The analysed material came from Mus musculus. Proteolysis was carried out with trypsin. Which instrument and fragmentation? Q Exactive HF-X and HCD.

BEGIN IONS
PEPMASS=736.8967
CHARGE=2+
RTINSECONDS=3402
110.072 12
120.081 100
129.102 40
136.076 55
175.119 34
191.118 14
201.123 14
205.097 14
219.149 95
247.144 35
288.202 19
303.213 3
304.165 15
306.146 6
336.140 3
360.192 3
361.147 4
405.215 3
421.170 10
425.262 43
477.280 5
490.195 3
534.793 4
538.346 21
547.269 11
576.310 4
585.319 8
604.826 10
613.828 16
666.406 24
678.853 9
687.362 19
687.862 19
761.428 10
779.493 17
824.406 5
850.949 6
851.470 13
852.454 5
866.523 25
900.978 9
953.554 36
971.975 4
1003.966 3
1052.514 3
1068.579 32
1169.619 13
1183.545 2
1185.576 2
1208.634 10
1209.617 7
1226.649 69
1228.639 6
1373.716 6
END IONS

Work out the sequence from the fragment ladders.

Neutral precursor mass: 1471.779 Da, from m/z 736.8967 at charge 2+.

y fragments, read from the C-terminus, starting with one water and one proton (19.018):
y1 175.119: +156.101 = R
y2 288.202: +113.083 = L/I
y3 425.262: +137.060 = H
y4 538.346: +113.084 = L/I
y5 666.406: +128.060 = Q
y6 779.493: +113.087 = L/I
y7 866.523: +87.030 = S
y8 953.554: +87.031 = S
y9 1068.579: +115.025 = D
y10 1169.619: +101.040 = T
y11 1226.649: +57.030 = G
y12 1373.716: +147.067 = F
Remaining mass between the last y ion and MH+: 99.07 = V

For the b series, read from the N-terminus and start from a proton (1.007):
b2 247.144: +246.137 = a gap consistent with F + V
b3 304.165: +57.021 = G
b4 405.215: +101.050 = T

So the match is VFGTDSSLQIHLR, and its mass works out to 1471.778 Da. Telling L from I takes more than these masses.

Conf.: very high
Matched peaks: y1 +R (175.119) | y2 +L (288.202) | y3 +H (425.262) | y4 +I (538.346) | y5 +Q (666.406) | y6 +L (779.493) | y7 +S (866.523) | y8 +S (953.554) | y8^2 (477.280) | y9 +D (1068.579) | y9^2 (534.793) | y10 +T (1169.619) | y10^2 (585.319) | y11 +G (1226.649) | y11^2 (613.828) | y12 +F (1373.716) | y12^2 (687.362) | b2 +VF (247.144) | b3 +G (304.165) | b4 +T (405.215) | y10-18^2 (576.310) | y11-18 (1208.634) | y11-17 (1209.617) | y11-18^2 (604.826) | y12-17^2 (678.853) | a2 (219.149) | int. SL (201.123) | int. FG (205.097) | int. FGT (306.146) | int. FGTD (421.170) | H immonium (110.072) | F immonium (120.081) | y12^2 13C (687.862)